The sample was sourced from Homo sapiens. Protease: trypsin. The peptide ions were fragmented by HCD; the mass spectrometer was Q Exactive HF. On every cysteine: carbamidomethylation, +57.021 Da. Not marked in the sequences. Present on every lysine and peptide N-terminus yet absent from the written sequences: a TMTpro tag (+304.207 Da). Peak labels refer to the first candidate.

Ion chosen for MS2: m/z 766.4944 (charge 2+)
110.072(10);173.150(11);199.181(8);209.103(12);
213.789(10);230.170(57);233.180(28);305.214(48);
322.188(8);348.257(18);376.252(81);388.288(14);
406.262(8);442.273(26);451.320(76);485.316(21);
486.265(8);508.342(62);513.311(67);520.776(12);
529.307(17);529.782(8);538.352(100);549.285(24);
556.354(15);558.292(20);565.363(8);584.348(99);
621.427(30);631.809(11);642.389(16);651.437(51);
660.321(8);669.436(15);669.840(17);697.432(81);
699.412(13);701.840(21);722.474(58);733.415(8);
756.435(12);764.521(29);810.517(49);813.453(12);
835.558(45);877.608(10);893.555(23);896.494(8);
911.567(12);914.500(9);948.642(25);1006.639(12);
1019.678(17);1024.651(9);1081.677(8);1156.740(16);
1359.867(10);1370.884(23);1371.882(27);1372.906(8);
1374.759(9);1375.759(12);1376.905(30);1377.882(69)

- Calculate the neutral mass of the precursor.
  The expression (m/z − 1.00728) × 2 evaluates to 1530.974 Da.

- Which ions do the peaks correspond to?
  y1 451.320 | y2 508.342 | y3 621.427 | y4 722.474 | y5 835.558 | y6 948.642 | y7 1019.678 | y8 1156.740 | b1 376.252 | b2 513.311 | b3 584.348 | b4 697.432 | b5 810.517 | b6 911.567 | b7 1024.651 | b8 1081.677 | b6-H2O 893.555 | b7-H2O 1006.639 | a1 348.257 | a2 485.316 | a3 556.354 | a4 669.436 | int HA 209.103 | int HAI 322.188 | immonium H 110.072 | tag ion 305.214

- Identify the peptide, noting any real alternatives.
  AHAIITLGK, very high

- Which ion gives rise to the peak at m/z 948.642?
  That's y6 at m/z 948.642, in other words the last 6 residues (IITLGK), charge 1+.